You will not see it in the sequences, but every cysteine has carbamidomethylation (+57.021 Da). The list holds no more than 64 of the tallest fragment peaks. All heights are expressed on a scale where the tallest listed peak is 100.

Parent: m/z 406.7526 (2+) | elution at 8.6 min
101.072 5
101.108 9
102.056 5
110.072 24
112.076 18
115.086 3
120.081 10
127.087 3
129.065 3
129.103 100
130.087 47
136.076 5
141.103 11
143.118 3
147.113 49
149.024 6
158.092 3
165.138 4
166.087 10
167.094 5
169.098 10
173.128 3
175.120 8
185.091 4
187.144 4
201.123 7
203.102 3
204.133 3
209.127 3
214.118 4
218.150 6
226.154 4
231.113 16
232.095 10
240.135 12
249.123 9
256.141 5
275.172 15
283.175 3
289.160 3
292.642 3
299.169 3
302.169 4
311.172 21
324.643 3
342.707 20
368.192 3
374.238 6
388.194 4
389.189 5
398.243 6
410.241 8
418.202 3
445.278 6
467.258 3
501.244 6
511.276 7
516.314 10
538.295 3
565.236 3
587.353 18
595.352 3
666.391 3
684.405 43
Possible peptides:
  KPAAAVGAK - 99%
Modified residues: none
Error: -1.2 ppm
Intensity explained: 62%
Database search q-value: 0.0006
Protein match: Histone H1.3 (PAL_GLEAN10005266, L5JW28)
Fragment ions: y1-H2O = 129.103, y1 = 147.113, y1-NH3 = 130.087, y8 = 684.405, internal-PAAA = 311.172, y8 2+ = 342.707, y7 = 587.353, y3 = 275.172, internal-PAA = 240.135, y6 = 516.314, a1 = 101.108, internal-PAAAV = 410.241, y2-NH3 = 201.123, y4 = 374.238, y5 = 445.278, prec-NH3 2+ = 398.243, y2 = 218.150, b2 = 226.154, internal-AAA = 214.118, b2-NH3 = 209.127, internal-PAAAVG = 467.258, b7 = 595.352, b8 = 666.391, internal-AAVG = 299.169

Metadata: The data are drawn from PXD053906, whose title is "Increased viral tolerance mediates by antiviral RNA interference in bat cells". The origin of the sample is Pteropus alecto. Experimental condition: strain: PaKi (bat kidney cell line); material: cell lysate immunoprecipitate; treatment: Sindbis virus (SINV-GFP) infection; dose: MOI 0.5; time: 24 h post infection; extract: J2 anti-dsRNA antibody pull-down. Proteins were proteolysed with trypsin. Spectra were recorded on Q Exactive HF using HCD fragmentation.